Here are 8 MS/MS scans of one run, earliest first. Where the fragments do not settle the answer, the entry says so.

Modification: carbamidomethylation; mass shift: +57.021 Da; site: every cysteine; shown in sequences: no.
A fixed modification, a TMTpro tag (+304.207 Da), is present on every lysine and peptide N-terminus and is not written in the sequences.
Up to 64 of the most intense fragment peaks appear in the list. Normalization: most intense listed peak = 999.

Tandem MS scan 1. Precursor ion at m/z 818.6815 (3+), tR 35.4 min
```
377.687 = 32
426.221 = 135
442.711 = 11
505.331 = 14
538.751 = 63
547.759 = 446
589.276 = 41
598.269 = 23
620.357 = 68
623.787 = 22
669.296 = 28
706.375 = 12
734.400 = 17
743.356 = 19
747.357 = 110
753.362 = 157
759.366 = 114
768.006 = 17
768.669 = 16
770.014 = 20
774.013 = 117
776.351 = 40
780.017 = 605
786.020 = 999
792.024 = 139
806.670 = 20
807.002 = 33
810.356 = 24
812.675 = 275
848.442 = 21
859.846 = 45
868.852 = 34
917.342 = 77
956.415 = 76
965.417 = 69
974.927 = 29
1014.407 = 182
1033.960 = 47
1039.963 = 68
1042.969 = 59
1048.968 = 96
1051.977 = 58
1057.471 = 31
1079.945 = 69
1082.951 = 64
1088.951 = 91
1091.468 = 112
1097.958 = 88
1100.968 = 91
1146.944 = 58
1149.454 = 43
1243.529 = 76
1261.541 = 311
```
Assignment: SLDNNY[+79.9663]ST[+79.9663]PNERGDHNR as its M+1 isotope
Probability: 90%
Chemical formula: C87[13C]7H148N30[15N]2O41P2 | Protein's organism: Homo sapiens
Labelled peaks: 377.687 -> y6²⁺; 426.221 -> y3; 505.331 -> b2; 538.751 -> y9-H2O²⁺; 547.759 -> y9²⁺; 589.276 -> y10-H3PO4²⁺; 598.269 -> y5; 620.357 -> b3; 669.296 -> int. PNERGD; 734.400 -> b4; 812.675 -> precursor-NH3³⁺; 848.442 -> b5; 917.342 -> y14²⁺; 965.417 -> b14-H3PO4²⁺; 1014.407 -> b14²⁺; 1091.468 -> b6; 1261.541 -> b8-H3PO4

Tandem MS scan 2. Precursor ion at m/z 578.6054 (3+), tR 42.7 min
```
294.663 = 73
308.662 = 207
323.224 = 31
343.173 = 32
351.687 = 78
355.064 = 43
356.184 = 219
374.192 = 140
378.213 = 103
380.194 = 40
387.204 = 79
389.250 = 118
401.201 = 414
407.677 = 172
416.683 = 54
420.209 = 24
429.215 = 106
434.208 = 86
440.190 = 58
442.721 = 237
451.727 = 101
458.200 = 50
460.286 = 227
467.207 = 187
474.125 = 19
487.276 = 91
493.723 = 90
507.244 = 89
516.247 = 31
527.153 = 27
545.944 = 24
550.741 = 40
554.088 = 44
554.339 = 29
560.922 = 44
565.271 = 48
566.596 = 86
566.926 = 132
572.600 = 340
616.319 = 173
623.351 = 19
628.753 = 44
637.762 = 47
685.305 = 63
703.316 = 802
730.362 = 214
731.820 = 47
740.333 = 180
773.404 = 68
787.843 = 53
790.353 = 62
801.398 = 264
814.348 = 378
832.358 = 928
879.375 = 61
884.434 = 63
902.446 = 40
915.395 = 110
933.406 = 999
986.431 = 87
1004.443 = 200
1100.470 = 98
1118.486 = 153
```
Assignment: unassigned

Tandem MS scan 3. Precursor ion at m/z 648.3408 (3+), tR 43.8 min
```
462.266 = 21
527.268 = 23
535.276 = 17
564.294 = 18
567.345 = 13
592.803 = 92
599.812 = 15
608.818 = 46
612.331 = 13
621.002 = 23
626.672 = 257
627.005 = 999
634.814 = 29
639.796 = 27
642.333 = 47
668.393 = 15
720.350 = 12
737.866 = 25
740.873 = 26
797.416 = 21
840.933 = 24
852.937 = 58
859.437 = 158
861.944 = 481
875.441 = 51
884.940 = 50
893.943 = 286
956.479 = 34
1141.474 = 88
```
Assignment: VYTM[+15.9949]GPPREELSSR as its M+1 isotope
Probability: 95%
Chemical formula: C77[13C]7H137N21[15N]2O27S
Labelled peaks: 462.266 -> y4; 527.268 -> y9-NH3²⁺; 564.294 -> y10²⁺; 567.345 -> b2; 626.672 -> precursor-CH4SO³⁺; 627.005 -> precursor-CH4SO³⁺+i; 642.333 -> precursor-NH3³⁺; 668.393 -> b3; 720.350 -> y6; 740.873 -> b10²⁺; 797.416 -> b11²⁺; 840.933 -> b12²⁺; 875.441 -> b13-H2O²⁺; 956.479 -> y8-NH3

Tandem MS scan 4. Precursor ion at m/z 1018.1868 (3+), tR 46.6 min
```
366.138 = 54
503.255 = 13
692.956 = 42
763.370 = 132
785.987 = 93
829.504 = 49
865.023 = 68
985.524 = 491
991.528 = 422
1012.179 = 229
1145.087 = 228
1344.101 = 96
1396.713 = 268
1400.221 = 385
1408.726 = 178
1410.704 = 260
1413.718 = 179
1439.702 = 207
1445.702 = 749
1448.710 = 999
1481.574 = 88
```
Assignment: SKAGKGESAGY[+79.9663]MEPYEAQR as its M+1 isotope
Probability: 90%
Chemical formula: C111[13C]21H211N28[15N]6O43PS | Protein's organism: Homo sapiens
Labelled peaks: 503.255 -> y4; 692.956 -> b5²⁺; 763.370 -> y6; 785.987 -> b7²⁺; 829.504 -> b8²⁺; 865.023 -> b9²⁺; 1012.179 -> precursor-NH3³⁺; 1145.087 -> b13²⁺; 1481.574 -> y12

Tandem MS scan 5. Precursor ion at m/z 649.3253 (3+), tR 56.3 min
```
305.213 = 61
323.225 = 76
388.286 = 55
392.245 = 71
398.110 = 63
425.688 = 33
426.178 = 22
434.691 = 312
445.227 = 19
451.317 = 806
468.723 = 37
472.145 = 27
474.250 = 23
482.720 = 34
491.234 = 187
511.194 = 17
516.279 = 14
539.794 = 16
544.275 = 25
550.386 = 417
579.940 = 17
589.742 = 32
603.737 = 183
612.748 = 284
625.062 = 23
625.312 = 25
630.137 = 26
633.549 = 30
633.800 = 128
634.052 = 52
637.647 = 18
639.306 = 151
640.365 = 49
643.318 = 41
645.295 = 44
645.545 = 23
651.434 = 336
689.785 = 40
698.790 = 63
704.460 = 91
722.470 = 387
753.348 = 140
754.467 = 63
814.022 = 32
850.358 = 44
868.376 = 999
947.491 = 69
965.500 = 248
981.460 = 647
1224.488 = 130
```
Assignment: SSCNDLY[+79.9663]ATVK
Probability: 99%
Chemical formula: C68[13C]14H135N16[15N]4O29PS | Precursor mass error: +1.4 ppm | Protein's organism: Homo sapiens | Specificity: one end was not made by the enzyme
Labelled peaks: 305.213 -> whole tag; 392.245 -> b1; 451.317 -> y1; 472.145 -> int. DLY[+79.9663]; 474.250 -> y5-H2O²⁺; 539.794 -> y6²⁺; 550.386 -> y2; 639.306 -> b3; 643.318 -> precursor-H2O³⁺; 651.434 -> y3; 704.460 -> y4-H2O; 722.470 -> y4; 753.348 -> b4; 850.358 -> b5-H2O; 868.376 -> b5; 947.491 -> y5-H2O; 965.500 -> y5; 981.460 -> b6; 1224.488 -> b7

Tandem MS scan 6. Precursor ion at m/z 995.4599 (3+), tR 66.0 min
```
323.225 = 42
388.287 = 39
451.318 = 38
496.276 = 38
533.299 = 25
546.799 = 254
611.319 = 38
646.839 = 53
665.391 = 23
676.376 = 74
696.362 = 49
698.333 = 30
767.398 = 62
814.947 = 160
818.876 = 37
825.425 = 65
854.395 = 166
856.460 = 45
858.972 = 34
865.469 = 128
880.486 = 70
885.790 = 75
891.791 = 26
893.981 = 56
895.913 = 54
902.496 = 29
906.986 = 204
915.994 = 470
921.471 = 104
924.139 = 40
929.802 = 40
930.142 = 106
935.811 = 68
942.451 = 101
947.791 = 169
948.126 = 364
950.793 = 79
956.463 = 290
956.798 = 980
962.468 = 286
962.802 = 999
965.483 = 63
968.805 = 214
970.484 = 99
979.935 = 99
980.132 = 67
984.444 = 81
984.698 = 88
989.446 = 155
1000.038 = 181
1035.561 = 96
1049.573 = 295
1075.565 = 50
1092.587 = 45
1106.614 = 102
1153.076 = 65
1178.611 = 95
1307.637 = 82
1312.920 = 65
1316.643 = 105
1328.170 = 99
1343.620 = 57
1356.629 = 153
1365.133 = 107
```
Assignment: NNYALNTT[+79.9663]ATY[+79.9663]AEPYRPIQYR as its M+1 isotope
Probability: 75%
Alternative assignments: NNYALNT[+79.9663]TATY[+79.9663]AEPYRPIQYR as its M+1 isotope, probability 10%; NNYALNTT[+79.9663]AT[+79.9663]YAEPYRPIQYR as its M+1 isotope, probability 5%
Protein's organism: Homo sapiens
Labelled peaks, assuming the first: 533.299 -> b2; 546.799 -> y8²⁺; 611.319 -> y9²⁺; 646.839 -> y10²⁺; 676.376 -> y5; 696.362 -> b3; 767.398 -> b4; 818.876 -> y12²⁺; 854.395 -> y13²⁺; 880.486 -> b5; 895.913 -> y14-H3PO4²⁺; 962.468 -> precursor-H3PO4³⁺; 962.802 -> precursor-H3PO4³⁺+i; 989.446 -> precursor-NH3³⁺; 1075.565 -> y8-NH3; 1092.587 -> y8; 1178.611 -> b8-H3PO4

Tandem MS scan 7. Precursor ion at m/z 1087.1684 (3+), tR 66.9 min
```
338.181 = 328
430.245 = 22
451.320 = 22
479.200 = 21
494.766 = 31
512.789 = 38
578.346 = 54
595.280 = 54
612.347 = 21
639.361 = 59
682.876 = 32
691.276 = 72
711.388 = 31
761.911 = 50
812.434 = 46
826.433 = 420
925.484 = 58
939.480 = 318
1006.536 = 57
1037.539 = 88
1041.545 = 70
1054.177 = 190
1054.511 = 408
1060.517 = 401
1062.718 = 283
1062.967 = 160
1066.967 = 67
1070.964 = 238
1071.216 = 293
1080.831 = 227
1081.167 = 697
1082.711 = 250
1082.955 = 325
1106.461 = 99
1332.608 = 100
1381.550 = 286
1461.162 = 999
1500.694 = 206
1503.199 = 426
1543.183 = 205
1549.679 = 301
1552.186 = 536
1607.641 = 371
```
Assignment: AELSYRGPVSGTEPEPVY[+79.9663]SMEAADYR as its M+1 isotope
Probability: 90%
Chemical formula: C133[13C]7H214N33[15N]2O50PS | Protein's organism: Homo sapiens
Labelled peaks: 338.181 -> y2; 512.789 -> b6²⁺; 595.280 -> y5; 639.361 -> b9²⁺; 682.876 -> b10²⁺; 691.276 -> y11²⁺; 711.388 -> b11²⁺; 761.911 -> b12²⁺; 826.433 -> b13²⁺; 939.480 -> b15²⁺; 1037.539 -> b17²⁺; 1054.177 -> precursor-H3PO4³⁺; 1054.511 -> precursor-H3PO4³⁺+i; 1080.831 -> precursor-H2O³⁺; 1081.167 -> precursor-NH3³⁺; 1332.608 -> b21²⁺; 1381.550 -> y11; 1461.162 -> b24²⁺; 1607.641 -> y13

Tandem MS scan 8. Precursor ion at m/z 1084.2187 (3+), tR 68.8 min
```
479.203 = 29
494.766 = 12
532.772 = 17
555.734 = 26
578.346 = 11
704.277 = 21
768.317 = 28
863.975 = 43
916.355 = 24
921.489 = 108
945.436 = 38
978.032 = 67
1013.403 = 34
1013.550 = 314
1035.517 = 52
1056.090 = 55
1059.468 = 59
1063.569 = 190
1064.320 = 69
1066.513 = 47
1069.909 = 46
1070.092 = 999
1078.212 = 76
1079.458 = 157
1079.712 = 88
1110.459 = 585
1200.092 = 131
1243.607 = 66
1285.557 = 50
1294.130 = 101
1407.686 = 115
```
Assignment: SSSTGNLLDKDDLAIPPPDY[+79.9663]GAASR as its M+2 isotope
Probability: 90%
Chemical formula: C125[13C]14H225N32[15N]4O50P | Protein's organism: Homo sapiens
Labelled peaks: 555.734 -> y10²⁺; 704.277 -> y6; 863.975 -> b11²⁺; 916.355 -> y8; 921.489 -> b12²⁺; 978.032 -> b13²⁺; 1013.403 -> y9; 1013.550 -> b14²⁺; 1035.517 -> y16²⁺; 1070.092 -> b15²⁺; 1110.459 -> y10

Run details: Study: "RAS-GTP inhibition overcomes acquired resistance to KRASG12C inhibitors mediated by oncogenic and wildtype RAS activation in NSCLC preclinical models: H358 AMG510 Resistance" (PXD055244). The analysed material came from Homo sapiens. The study examines how non-small cell lung cancer cells acquire resistance to the KRAS G12C inhibitor AMG510 (sotorasib). Parental and AMG510-resistant H358 cells, each untreated or treated with AMG510 in triplicate, were multiplexed with TMT. They were profiled for protein expression, global phosphorylation (IMAC) and tyrosine phosphorylation. Urea lysis, reduction/alkylation, trypsin digestion, TMTpro labelling; pTyr immunoprecipitation or high-pH reversed-phase fractionation with IMAC phosphopeptide enrichment; nanoLC-MS/MS on a Q Exactive HF-X, top-20 DDA. Sample conditions: strain: NCI-H358; material: cells; mixed: parental and AMG510-resistant cells, untreated or AMG510-treated, 3 replicates each. Digestion protease: trypsin.